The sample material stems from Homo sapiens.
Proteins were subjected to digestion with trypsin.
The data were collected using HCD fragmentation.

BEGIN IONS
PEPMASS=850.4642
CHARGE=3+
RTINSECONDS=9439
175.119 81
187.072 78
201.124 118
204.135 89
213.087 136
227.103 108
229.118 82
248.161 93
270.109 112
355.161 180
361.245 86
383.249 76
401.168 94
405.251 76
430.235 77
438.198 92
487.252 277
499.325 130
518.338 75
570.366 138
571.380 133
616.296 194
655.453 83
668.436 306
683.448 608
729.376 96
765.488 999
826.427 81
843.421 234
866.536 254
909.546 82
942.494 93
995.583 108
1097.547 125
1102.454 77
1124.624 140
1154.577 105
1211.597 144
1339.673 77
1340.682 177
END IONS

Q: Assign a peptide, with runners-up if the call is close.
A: KASLVALPEQTASEEETPPPLLTK, 99%

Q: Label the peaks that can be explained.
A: y2 (248.161); y3 (361.245); y5 (571.380); y6 (668.436); y7 (765.488); y7++ (383.249); y8 (866.536); y9 (995.583); y10 (1124.624); b5 (499.325); b6 (570.366); b7 (683.448); b9 (909.546); a7 (655.453); internal SL (201.124); internal PE (227.103); internal PEQ (355.161); internal PPPL (405.251); internal PPPLL (518.338)

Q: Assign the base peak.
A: The peak at m/z 765.488 is the ion y7, which here means the last 7 residues (PPPLLTK), charge 1+.

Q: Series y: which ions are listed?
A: y2, y3, y5, y6, y7, y8, y9 and y10.